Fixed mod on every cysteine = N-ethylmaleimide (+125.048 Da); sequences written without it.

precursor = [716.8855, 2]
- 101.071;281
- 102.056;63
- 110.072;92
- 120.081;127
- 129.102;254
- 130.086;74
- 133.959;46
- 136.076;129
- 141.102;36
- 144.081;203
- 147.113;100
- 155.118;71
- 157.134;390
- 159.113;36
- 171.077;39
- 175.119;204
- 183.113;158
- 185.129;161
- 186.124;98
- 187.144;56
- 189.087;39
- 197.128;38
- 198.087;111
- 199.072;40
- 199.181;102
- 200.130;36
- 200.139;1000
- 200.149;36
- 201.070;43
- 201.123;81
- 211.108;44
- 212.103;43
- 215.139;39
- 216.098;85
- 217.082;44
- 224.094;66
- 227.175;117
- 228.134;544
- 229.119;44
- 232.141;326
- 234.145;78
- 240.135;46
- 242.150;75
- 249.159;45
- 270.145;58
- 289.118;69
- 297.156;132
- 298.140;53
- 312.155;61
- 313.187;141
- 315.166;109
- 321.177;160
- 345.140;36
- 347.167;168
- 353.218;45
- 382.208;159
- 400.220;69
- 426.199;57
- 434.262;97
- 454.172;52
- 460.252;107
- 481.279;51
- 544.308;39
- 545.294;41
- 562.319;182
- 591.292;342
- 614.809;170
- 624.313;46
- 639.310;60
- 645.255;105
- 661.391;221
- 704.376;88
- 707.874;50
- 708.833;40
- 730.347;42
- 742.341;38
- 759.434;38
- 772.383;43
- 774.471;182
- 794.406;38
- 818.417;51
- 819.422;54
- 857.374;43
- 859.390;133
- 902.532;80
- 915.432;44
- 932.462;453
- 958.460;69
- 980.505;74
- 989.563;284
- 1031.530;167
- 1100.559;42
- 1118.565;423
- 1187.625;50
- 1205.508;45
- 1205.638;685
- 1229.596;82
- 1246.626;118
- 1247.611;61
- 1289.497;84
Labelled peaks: 200.139 (a2), 1205.638 (y11), 228.134 (b2), 989.563 (y9), 101.071 (Q immonium), 129.102 (y1-H2O), 661.391 (y6), 562.319 (y5), 774.471 (y7), 321.177 (y3), 297.156 (b3-H2O), 315.166 (b3), 147.113 (y1), 434.262 (y4), 902.532 (y8), 234.145 (y2), 130.086 (y1-NH3), 102.056 (E immonium), 426.199 (b4-H2O), 298.140 (b3-NH3), 1187.625 (y11-H2O), 211.108 (b2-NH3), 772.383 (b7), 545.294 (y5-NH3), 544.308 (y5-H2O), 345.140 (int ESQ)
Assignment: NLSESQLVQLSSK (confidence 99%)
Molecular formula: C60H105N17O23 | Calculated monoisotopic mass: 1431.7569 Da | Precursor error: -0.3 ppm | Intensity explained: 40% | Cleavages seen: 11 of 12 | From protein: Spermathreecae, isoform F (sp3, Q0KI33) | Measured neutral mass: 1431.756 Da

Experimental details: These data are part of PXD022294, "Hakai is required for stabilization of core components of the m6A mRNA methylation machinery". Sample source (organism): Drosophila melanogaster. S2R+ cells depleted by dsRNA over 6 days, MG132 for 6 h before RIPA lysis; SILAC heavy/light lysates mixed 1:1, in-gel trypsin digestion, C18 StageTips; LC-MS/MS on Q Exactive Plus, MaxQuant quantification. Conditions of this sample: strain: S2R+; material: cells; genotype: control knockdown (lacZ dsRNA). Cleaved with trypsin. MS instrument: Q Exactive Plus | fragmentation: HCD.